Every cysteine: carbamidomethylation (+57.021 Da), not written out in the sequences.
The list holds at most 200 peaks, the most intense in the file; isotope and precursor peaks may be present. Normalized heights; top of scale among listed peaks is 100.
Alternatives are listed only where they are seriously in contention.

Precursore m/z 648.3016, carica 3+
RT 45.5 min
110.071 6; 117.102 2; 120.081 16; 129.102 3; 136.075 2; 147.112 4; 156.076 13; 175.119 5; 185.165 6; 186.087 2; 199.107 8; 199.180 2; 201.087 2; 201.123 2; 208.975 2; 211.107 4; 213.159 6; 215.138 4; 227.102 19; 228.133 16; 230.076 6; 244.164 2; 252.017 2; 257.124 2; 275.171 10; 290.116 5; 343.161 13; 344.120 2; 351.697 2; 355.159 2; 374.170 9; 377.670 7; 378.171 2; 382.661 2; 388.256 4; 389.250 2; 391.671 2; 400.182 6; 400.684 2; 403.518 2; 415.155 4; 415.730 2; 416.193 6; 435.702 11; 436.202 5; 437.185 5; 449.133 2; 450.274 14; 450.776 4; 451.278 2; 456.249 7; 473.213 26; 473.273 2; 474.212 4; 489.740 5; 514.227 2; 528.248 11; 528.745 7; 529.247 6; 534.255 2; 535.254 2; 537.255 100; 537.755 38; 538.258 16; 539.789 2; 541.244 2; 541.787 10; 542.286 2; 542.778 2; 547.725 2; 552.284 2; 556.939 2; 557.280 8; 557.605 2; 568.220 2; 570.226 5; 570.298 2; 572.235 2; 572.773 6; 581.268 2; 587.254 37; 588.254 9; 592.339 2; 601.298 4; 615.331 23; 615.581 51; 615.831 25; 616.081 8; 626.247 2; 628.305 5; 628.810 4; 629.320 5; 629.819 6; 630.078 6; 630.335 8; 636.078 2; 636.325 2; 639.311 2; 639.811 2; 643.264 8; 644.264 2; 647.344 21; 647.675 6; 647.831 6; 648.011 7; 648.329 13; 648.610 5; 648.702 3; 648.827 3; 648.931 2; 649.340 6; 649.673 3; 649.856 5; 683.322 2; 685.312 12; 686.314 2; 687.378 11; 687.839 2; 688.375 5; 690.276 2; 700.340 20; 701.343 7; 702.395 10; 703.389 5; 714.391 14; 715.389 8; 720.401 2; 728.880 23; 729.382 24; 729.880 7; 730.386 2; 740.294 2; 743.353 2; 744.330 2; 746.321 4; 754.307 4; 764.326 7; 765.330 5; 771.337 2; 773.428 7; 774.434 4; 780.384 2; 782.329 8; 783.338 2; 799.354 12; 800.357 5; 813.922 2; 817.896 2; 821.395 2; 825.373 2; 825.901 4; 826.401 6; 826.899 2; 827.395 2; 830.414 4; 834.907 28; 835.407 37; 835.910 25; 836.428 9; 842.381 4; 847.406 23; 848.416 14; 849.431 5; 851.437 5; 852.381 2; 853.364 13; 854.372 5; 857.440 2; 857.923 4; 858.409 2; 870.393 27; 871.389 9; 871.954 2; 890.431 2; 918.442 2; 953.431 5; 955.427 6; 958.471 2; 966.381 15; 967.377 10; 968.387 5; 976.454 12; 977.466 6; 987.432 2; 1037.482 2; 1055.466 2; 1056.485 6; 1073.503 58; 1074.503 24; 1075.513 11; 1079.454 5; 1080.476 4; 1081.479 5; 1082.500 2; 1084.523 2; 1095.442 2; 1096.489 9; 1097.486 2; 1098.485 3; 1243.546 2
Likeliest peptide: VQDINDNAPEFLNGPYH
Probability correct: 0.99
Mods: none | Mass error: -1.4 ppm | Cleavages seen: 13 of 16 | Protein: Cadherin-8 (CDH8, P55286) | Taxon: Homo sapiens | Precursor neutral mass: 1941.883 Da | Order not shown by the fragments: V1-Q2, N5-D6, P15-Y16
Assignments:
110.071: Imm-H
120.081: Imm-F
136.075: Imm-Y
156.076: y1
186.087: int NA
199.107: int PE-CO
211.107: b2-NH3
227.102: int PE
228.133: b2
230.076: int ND
343.161: b3
344.120: int NDN
374.170: int PEF
415.155: int NDNA
416.193: y3
456.249: b4
473.213: y4
474.212: y4+i
528.248: y9-H2O(2+)
528.745: y9-H2O(2+)+i
529.247: y9-H2O(2+)+2i
537.255: y9(2+)
537.755: y9(2+)+i
538.258: y9(2+)+2i
570.226: y5-NH3
572.773: y10(2+)
587.254: y5
588.254: y5+i
601.298: int PEFLN
685.312: b6
686.314: b6+i
700.340: y6
701.343: y6+i
744.330: y13(2+)
782.329: b7-NH3
783.338: b7-NH3+i
799.354: b7
800.357: b7+i
847.406: y7
848.416: y7+i
852.381: b8-H2O
853.364: b8-NH3
854.372: b8-NH3+i
870.393: b8
871.389: b8+i
976.454: y8
1056.485: y9-NH3
1073.503: y9
1074.503: y9+i
1075.513: y9+2i
1079.454: b10-NH3
1096.489: b10
1097.486: b10+i
1098.485: b10+2i
1243.546: b11

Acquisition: Derived from Homo sapiens. Fragmentation technique: HCD.